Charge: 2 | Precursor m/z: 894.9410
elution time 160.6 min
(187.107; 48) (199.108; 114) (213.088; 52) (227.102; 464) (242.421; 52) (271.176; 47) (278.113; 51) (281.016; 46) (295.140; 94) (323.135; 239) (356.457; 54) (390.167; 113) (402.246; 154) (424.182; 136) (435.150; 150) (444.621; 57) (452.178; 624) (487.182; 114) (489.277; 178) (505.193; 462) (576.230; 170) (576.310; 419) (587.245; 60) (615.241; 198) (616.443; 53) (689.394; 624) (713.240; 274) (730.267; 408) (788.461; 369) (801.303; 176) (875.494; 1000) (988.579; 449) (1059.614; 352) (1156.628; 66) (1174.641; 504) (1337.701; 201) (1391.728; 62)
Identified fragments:
- 402.246: y4
- 489.277: y5
- 576.310: y6
- 689.394: y7
- 788.461: y8
- 875.494: y9
- 988.579: y10
- 1059.614: y11
- 1174.641: y12
- 1337.701: y13
- 323.135: b3
- 452.178: b4
- 615.241: b5
- 730.267: b6
- 801.303: b7
- 271.176: y2-NH3
- 1156.628: y12-H2O
- 435.150: b4-NH3
- 713.240: b6-NH3
- 295.140: a3
- 424.182: a4
- 587.245: a5
- 187.107: internal SV
- 199.108: internal PE-CO
- 227.102: internal PE
- 390.167: internal PEY
- 505.193: internal PEYD
- 576.230: internal PEYDA
Plausible peptides:
1. (pyro)-QNPEYDALSVISSGGIR (secure, 99%)
Mass error: -0.9 ppm; Matched intensity: 94%; Backbone bonds with an ion: 11 of 16; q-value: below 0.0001; Protein match: Isopentenyl-diphosphate delta-isomerase (fni, Q8KFR5); Residues the ladder does not order: Q1-P3, G14-R17

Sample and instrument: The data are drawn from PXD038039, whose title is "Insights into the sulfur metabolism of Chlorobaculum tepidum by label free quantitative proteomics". The biological material was derived from Chlorobaculum tepidum TLS. Protein digestion was performed with trypsin. The experiment used HCD for fragmentation.